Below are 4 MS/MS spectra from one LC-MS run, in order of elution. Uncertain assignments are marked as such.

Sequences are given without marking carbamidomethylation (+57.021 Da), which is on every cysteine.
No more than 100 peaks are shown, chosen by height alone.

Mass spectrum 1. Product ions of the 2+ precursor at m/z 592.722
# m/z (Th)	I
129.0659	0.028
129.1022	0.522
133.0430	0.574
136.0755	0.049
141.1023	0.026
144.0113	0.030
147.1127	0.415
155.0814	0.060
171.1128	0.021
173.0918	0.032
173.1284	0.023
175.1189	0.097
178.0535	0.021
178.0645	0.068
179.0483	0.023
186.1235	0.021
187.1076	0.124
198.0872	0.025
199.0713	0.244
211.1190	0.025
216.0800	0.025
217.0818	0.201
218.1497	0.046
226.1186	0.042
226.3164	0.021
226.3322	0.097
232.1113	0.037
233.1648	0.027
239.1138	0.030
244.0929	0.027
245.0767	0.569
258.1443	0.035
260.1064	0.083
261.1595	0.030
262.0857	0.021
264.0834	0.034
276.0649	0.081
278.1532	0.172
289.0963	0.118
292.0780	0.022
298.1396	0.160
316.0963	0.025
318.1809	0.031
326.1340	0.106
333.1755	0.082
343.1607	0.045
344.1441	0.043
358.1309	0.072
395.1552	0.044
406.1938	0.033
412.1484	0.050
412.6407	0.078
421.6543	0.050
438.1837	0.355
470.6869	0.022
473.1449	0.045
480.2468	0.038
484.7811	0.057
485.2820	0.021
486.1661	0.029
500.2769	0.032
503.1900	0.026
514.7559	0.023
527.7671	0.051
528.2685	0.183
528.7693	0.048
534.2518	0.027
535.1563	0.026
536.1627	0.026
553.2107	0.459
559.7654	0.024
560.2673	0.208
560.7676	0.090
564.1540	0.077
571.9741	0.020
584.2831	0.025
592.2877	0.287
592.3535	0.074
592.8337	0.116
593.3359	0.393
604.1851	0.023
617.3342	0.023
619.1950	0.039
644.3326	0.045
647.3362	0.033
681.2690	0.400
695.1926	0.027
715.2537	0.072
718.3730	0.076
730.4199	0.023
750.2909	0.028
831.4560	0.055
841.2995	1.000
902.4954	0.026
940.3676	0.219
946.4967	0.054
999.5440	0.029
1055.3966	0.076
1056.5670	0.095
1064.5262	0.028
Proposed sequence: EDAMMGEDMR
Chance of being right: 75%
Competing matches: EDAMGMEDMR [10%]
The peaks leave doubt about the order of one residue pair.
Ions assigned, assuming the first:
m/z 175.1189: y1
m/z 217.0818: a2
m/z 245.0767: b2
m/z 470.6869: y8++
m/z 940.3676: y8
m/z 1055.3966: y9

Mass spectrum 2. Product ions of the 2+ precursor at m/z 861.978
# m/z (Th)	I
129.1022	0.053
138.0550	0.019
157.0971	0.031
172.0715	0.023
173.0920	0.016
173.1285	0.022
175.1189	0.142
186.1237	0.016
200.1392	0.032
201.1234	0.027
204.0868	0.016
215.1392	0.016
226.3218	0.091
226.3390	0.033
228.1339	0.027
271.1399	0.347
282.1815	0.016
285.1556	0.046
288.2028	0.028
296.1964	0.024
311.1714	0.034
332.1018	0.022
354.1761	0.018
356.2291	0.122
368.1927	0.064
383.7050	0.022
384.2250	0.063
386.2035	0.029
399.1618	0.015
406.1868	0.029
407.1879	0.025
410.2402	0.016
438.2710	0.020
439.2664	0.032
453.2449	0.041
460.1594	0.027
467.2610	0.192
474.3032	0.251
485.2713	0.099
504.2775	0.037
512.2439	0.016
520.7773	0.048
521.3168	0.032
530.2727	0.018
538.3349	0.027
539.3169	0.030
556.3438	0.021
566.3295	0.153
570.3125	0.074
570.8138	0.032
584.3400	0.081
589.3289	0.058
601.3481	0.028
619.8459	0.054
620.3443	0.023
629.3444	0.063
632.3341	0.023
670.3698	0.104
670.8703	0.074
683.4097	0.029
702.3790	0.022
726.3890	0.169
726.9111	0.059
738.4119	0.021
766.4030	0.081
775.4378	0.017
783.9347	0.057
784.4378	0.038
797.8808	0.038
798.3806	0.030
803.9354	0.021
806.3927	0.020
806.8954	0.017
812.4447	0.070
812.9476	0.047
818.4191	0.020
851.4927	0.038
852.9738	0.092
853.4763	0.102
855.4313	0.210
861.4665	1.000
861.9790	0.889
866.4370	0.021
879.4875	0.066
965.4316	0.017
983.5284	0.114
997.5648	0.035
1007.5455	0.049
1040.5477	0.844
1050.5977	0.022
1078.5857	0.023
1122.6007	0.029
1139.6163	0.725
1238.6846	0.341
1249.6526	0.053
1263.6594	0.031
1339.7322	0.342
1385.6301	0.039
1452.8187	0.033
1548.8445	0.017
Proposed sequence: VGNLTVVGKEHDSVLR
Chance of being right: 99%
Competing matches: none close
Ions assigned:
m/z 129.1022: a2
m/z 157.0971: b2
m/z 172.0715: internal GN
m/z 173.1285: internal TV-CO
m/z 175.1189: y1
m/z 186.1237: internal GK
m/z 200.1392: internal NL-CO
m/z 201.1234: internal TV
m/z 215.1392: internal LT
m/z 228.1339: internal NL
m/z 271.1399: b3
m/z 285.1556: internal GNL
m/z 288.2028: y2
m/z 356.2291: a4
m/z 384.2250: b4
m/z 386.2035: internal GNLT
m/z 467.2610: b5-H2O
m/z 474.3032: y4
m/z 485.2713: b5
m/z 520.7773: y9++
m/z 556.3438: a6
m/z 566.3295: b6-H2O
m/z 570.3125: y10++
m/z 570.8138: y10++ isotope
m/z 584.3400: b6
m/z 589.3289: y5
m/z 619.8459: y11++
m/z 620.3443: y11++ isotope
m/z 670.3698: y12++
m/z 670.8703: y12++ isotope
m/z 683.4097: b7
m/z 726.3890: y6
m/z 726.9111: y13++
m/z 766.4030: b15-NH3++
m/z 783.9347: y14++
m/z 784.4378: y14++ isotope
m/z 803.9354: y15-NH3++
m/z 812.4447: y15++
m/z 812.9476: y15++ isotope
m/z 851.4927: b9-NH3
m/z 852.9738: precursor-H2O++
m/z 853.4763: precursor-H2O++ isotope
m/z 855.4313: y7
m/z 861.9790: precursor++
m/z 983.5284: y8
m/z 997.5648: b10
m/z 1040.5477: y9
m/z 1139.6163: y10
m/z 1238.6846: y11
m/z 1249.6526: b12
m/z 1339.7322: y12
m/z 1452.8187: y13
m/z 1548.8445: b15

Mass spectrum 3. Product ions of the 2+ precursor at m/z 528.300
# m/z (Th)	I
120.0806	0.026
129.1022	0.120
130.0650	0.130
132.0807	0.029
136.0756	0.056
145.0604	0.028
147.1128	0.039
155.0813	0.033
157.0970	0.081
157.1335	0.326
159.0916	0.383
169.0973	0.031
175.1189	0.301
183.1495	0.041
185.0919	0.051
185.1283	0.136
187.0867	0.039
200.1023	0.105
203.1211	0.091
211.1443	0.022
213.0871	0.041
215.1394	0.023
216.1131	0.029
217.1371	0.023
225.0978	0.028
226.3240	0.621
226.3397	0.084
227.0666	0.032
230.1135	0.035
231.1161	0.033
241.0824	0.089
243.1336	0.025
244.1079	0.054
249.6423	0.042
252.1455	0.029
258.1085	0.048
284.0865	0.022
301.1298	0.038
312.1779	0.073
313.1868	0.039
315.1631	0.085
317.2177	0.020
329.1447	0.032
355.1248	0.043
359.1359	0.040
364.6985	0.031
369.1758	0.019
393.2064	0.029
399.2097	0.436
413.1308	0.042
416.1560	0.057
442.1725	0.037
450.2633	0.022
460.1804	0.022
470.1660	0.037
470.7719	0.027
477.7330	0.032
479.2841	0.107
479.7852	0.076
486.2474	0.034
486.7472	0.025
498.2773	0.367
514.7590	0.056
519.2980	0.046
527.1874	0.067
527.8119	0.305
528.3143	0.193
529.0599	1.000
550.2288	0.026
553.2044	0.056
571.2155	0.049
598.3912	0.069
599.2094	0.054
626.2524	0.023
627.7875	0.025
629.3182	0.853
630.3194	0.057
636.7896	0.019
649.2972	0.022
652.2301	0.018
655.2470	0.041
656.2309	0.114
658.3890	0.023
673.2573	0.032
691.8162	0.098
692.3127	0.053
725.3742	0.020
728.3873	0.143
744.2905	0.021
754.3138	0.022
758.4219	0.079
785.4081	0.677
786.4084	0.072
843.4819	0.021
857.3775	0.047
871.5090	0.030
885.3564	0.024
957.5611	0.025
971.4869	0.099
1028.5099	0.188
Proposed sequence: SPICPALLGK
Chance of being right: 90%
Competing matches: none close
Ions assigned:
m/z 129.1022: y1-H2O
m/z 147.1128: y1
m/z 157.0970: a2
m/z 185.0919: b2
m/z 317.2177: y3
m/z 519.2980: precursor-H2O++
m/z 598.3912: y6
m/z 758.4219: y7
m/z 871.5090: y8

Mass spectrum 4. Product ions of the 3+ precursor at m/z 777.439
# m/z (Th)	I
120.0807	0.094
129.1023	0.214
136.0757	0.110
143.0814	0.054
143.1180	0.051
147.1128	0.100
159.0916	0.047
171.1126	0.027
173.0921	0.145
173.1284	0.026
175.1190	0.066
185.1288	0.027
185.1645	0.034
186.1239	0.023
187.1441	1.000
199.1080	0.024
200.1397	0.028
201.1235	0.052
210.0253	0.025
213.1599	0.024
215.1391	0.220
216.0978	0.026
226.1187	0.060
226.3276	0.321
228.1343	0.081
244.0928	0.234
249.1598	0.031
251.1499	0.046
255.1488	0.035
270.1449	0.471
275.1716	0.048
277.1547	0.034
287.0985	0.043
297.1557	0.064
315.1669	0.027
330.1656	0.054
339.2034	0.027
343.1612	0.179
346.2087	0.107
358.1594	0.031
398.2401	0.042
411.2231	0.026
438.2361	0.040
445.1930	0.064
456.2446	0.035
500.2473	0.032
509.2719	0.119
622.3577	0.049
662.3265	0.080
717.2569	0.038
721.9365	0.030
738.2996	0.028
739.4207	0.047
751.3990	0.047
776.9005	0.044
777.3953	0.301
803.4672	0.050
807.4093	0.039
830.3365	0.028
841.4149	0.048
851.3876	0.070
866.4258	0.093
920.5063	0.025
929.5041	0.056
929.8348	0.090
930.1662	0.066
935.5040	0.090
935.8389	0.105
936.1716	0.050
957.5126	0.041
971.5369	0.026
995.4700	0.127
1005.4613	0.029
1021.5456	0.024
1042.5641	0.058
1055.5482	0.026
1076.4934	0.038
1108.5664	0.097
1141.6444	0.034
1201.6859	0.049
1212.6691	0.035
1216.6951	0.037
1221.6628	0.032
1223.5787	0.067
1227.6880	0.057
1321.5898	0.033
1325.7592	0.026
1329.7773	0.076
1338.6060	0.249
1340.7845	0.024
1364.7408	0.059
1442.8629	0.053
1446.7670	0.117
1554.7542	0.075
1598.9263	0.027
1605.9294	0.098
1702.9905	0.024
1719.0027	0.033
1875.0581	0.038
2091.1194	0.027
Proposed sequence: ENVIYILAARPNSGAIHLKPPG
Chance of being right: 90%
Competing matches: none close
Ions assigned:
m/z 136.0757: Y immonium
m/z 173.0921: y2
m/z 216.0978: a2
m/z 244.0928: b2
m/z 270.1449: y3
m/z 315.1669: a3
m/z 343.1612: b3
m/z 398.2401: y4
m/z 438.2361: b4-H2O
m/z 456.2446: b4
m/z 1598.9263: y16
m/z 1875.0581: y18

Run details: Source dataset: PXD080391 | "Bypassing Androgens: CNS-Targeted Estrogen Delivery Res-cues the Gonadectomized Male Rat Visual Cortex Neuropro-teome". The sample material stems from Rattus norvegicus. Sample conditions: strain: Brown Norway; material: visual cortex; treatment: orchiectomy. Digestion of the proteins employed trypsin. Data were collected on Orbitrap Exploris 480.